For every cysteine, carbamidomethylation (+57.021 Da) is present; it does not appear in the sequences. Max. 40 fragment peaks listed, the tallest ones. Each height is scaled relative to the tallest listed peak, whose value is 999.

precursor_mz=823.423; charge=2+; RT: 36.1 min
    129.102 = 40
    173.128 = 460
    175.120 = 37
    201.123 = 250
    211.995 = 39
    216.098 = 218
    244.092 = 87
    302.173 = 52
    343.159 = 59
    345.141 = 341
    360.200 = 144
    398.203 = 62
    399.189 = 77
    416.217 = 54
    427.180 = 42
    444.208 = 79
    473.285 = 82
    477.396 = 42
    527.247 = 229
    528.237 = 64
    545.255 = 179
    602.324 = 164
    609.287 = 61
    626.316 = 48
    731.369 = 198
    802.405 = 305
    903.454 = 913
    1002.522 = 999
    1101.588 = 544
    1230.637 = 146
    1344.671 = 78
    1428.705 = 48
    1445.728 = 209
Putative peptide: TVTNEVVTAEELGGAR
Confidence in the match: 99%
PTMs: none; Molecular formula: C68H116N20O27; Calculated monoisotopic mass: 1644.8319 Da; Backbone bonds with an ion: 12 of 15; Protein match: Propionyl-CoA carboxylase beta chain (CCNA_02054, A0A0H3CB02); Species: Caulobacter vibrioides; Residues the ladder does not order: T1-V2, G13-A15
Peak annotations:
175.12 → y1
360.20 → y4
473.29 → y5
602.32 → y6
731.37 → y7
802.41 → y8
903.45 → y9
1002.52 → y10
1101.59 → y11
1230.64 → y12
1344.67 → y13
1445.73 → y14
201.12 → b2
302.17 → b3
416.22 → b4
545.26 → b5
1428.71 → y14-NH3
398.20 → b4-H2O
399.19 → b4-NH3
527.25 → b5-H2O
528.24 → b5-NH3
626.32 → b6-H2O
173.13 → a2
216.10 → int(TN)
244.09 → int(NE)
343.16 → int(NEV)
345.14 → int(TNE)
444.21 → int(VTNE)

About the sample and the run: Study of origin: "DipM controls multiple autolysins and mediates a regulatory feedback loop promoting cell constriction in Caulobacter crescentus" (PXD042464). Origin (species): Caulobacter vibrioides. Sample conditions: strain: NA1000 derivative; material: cells; extract: anti-FLAG co-immunoprecipitation after formaldehyde crosslinking. The proteins underwent trypsin digestion. Run on Q Exactive Plus, fragmented with HCD.